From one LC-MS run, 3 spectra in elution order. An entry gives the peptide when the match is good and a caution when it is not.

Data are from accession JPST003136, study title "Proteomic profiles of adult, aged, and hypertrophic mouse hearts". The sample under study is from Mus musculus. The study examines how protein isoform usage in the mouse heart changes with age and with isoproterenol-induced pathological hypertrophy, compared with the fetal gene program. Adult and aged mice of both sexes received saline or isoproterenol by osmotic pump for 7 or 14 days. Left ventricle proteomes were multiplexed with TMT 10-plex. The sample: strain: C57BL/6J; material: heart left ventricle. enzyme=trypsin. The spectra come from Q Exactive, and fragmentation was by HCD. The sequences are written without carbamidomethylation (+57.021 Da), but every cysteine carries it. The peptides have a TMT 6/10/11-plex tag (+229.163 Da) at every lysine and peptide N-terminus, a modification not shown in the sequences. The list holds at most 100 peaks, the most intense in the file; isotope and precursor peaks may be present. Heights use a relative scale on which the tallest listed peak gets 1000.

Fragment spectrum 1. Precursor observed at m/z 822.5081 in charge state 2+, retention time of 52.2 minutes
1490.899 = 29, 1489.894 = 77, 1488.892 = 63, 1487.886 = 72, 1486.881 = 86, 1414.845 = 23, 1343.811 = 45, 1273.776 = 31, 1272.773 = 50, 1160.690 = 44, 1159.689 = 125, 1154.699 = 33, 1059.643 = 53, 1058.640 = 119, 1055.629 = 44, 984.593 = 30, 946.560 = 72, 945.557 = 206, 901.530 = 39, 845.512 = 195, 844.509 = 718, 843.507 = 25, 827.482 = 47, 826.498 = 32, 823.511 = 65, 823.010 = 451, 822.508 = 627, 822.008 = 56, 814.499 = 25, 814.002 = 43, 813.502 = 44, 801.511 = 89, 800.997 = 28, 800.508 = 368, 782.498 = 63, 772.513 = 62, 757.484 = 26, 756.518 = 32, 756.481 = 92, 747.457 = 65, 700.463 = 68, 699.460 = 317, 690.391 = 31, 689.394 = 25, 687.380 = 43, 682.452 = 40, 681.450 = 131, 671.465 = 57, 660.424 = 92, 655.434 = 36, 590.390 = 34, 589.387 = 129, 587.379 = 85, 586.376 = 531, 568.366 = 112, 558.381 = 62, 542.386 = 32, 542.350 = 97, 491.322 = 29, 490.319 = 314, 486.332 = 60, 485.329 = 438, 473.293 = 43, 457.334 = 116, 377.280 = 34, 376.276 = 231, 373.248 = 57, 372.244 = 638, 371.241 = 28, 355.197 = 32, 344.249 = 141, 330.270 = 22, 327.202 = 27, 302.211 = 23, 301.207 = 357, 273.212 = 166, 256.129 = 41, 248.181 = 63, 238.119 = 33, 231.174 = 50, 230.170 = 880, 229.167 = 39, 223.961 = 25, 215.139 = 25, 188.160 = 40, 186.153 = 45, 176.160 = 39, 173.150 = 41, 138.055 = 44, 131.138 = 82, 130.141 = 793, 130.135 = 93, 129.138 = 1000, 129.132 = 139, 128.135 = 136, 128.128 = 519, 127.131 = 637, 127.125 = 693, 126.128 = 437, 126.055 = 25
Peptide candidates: {"AALTLTPSAVNK": "high"}
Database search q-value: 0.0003
Annotation:
126.128: reporter
127.125: reporter
127.131: reporter
128.128: reporter
128.135: reporter
129.132: reporter
129.138: reporter
130.135: reporter
130.141: reporter
131.138: reporter
215.139: int LT
230.170: cleaved tag
231.174: cleaved tag 13C
238.119: int PSA-H2O
256.129: int PSA
273.212: a1
301.207: b1
302.211: b1 13C
344.249: a2
355.197: int PSAV
372.244: b2
373.248: b2 13C
376.276: y1
377.280: y1 13C
457.334: a3
473.293: y2-NH3
485.329: b3
486.332: b3 13C
490.319: y2
491.322: y2 13C
558.381: a4
568.366: b4-H2O
586.376: b4
587.379: b4 13C
589.387: y3
590.390: y3 13C
660.424: y4
671.465: a5
681.450: b5-H2O
682.452: b5-H2O 13C
699.460: b5
700.463: b5 13C
747.457: y5
772.513: a6
782.498: b6-H2O
800.508: b6
801.511: b6 13C
813.502: precursor-H2O++
814.002: precursor-H2O++ 13C
814.499: precursor-H2O++ 13C2
822.508: precursor++
823.010: precursor++ 13C
823.511: precursor++ 13C2
826.498: y6-H2O
827.482: y6-NH3
844.509: y6
845.512: y6 13C
945.557: y7
946.560: y7 13C
984.593: b8
1055.629: b9
1058.640: y8
1059.643: y8 13C
1154.699: b10
1159.689: y9
1160.690: y9 13C
1272.773: y10
1273.776: y10 13C
1343.811: y11

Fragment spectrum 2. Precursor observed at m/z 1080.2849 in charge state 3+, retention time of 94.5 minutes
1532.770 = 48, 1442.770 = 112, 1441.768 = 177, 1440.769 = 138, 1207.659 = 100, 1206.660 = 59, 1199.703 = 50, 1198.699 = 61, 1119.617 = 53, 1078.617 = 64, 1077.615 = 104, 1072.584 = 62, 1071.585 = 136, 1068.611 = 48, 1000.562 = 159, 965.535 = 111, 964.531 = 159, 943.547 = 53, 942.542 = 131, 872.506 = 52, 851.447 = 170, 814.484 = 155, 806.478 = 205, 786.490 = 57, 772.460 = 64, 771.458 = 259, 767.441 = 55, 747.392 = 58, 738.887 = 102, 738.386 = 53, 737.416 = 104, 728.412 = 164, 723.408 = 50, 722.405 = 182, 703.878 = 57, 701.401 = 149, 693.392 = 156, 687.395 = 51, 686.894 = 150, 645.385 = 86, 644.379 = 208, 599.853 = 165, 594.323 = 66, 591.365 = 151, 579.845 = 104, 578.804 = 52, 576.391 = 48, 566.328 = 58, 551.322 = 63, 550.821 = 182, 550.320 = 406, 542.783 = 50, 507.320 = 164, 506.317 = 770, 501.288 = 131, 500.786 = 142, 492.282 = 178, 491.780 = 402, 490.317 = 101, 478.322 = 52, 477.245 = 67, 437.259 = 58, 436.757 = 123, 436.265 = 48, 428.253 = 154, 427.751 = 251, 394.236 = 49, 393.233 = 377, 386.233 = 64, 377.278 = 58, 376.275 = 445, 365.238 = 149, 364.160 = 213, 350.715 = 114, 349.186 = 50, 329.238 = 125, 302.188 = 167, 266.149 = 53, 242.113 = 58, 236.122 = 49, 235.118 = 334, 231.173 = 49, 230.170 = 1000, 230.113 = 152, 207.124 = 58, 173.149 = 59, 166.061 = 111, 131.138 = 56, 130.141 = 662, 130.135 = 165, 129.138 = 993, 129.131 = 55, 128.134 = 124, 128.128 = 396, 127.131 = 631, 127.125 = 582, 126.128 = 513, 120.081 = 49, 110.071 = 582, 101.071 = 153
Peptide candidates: {"YLPPATQVVLVSATLP[Oxidation]HEILEMTNK": "medium", "YLPPATQVVLVSATLPH[Oxidation]EILEMTNK": "very low"}
The site of the modification is ambiguous.
Protein match: Eukaryotic initiation factor 4A-III (Eif4a3l1, E9PV04)
Annotation under the best match:
101.071: imm. Q
110.071: imm. H
126.128: reporter
127.125: reporter
127.131: reporter
128.128: reporter
128.134: reporter
129.131: reporter
129.138: reporter
130.135: reporter
130.141: reporter
131.138: reporter
230.170: cleaved tag
231.173: cleaved tag 13C
266.149: int PPA
365.238: a1
376.275: y1
377.278: y1 13C
393.233: b1
394.236: b1 13C
428.253: int TQVV
478.322: a2
490.317: y2
506.317: b2
507.320: b2 13C
591.365: y3
594.323: int PPATQV
722.405: y4
723.408: y4 13C
771.458: b5
772.460: b5 13C
851.447: y5
872.506: b6
964.531: y6
965.535: y6 13C
1000.562: b7
1077.615: y7
1078.617: y7 13C
1198.699: b9
1199.703: b9 13C
1206.660: y8

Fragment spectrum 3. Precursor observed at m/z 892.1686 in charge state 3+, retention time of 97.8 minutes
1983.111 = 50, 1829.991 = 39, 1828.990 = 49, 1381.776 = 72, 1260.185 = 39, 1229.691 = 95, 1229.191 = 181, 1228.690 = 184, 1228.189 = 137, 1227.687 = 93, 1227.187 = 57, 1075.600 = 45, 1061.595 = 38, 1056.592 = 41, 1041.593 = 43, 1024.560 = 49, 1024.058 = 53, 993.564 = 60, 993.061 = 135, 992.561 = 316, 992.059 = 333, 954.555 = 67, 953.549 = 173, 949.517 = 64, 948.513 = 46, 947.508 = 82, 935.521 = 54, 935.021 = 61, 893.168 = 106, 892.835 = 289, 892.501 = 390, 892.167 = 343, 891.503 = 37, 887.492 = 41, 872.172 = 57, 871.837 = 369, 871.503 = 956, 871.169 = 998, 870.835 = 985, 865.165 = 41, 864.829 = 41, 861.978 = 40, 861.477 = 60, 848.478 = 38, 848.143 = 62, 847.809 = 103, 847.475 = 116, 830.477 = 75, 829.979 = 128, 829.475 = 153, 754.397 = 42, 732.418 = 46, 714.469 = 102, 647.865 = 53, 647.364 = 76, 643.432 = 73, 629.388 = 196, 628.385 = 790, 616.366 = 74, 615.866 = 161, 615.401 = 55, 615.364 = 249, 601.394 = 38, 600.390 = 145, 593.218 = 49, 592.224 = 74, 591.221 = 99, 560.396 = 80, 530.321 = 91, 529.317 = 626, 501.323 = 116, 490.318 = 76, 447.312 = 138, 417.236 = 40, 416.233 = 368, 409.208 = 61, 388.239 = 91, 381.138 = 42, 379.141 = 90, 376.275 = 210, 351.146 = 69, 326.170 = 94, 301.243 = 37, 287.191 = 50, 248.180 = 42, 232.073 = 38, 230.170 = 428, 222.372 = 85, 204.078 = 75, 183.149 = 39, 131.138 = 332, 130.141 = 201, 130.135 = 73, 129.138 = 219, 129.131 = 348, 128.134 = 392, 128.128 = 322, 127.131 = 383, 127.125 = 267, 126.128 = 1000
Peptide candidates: {"GELVPLDTVLDMLRDAM[Oxidation]LAK": "low", "GELVPLDTVLDM[Oxidation]LRDAMLAK": "low"}
The site of the modification is ambiguous.
Protein match: Adenylate kinase isoenzyme 1 (Ak1, Q9R0Y5)
Annotation under the best match:
126.128: reporter
127.125: reporter
127.131: reporter
128.128: reporter
128.134: reporter
129.131: reporter
129.138: reporter
130.135: reporter
130.141: reporter
131.138: reporter
230.170: cleaved tag
287.191: b1
326.170: int PLD
376.275: y1
388.239: a2
416.233: b2
417.236: b2 13C
447.312: y2
501.323: a3
529.317: b3
530.321: b3 13C
560.396: y3
600.390: a4
601.394: a4 13C
615.364: y9-CH4SO++
615.866: y9-CH4SO++ 13C
616.366: y9-CH4SO++ 13C2
628.385: b4
629.388: b4 13C
643.432: y4-CH4SO
647.364: y9++
647.865: y9++ 13C
714.469: y5-CH4SO
829.475: y13-CH4SO++
829.979: y13-CH4SO++ 13C
830.477: y13-CH4SO++ 13C2
861.477: y13++
861.978: y13++ 13C
870.835: precursor-CH4SO+++
871.169: precursor-CH4SO+++ 13C
871.503: precursor-CH4SO+++ 13C2
871.837: precursor-CH4SO+++ 13C3
892.167: precursor+++
892.501: precursor+++ 13C
892.835: precursor+++ 13C2
893.168: precursor+++ 13C3
953.549: b7
954.555: b7 13C
992.059: y16-CH4SO++
992.561: y16-CH4SO++ 13C
993.061: y16-CH4SO++ 13C2
993.564: y16-CH4SO++ 13C3
1024.058: y16++
1024.560: y16++ 13C
1381.776: b11
1983.111: y16-CH4SO